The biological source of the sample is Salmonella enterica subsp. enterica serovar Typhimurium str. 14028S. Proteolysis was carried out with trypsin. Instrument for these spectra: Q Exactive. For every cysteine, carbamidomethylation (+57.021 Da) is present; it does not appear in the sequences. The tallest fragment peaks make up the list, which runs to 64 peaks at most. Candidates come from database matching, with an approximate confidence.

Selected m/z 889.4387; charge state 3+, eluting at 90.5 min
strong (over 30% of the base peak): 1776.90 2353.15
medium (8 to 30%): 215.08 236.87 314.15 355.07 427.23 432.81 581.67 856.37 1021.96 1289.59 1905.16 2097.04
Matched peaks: y10 1289.59, y20 2353.15, b2 +[+43.0058]-NG 215.08, b3 +V 314.15, b4 +I 427.23
Candidate peptides:
1. [+43.0058]-NGVIVVGHRESSVPFSYYDNQQK: 40%
2. none of these: 60%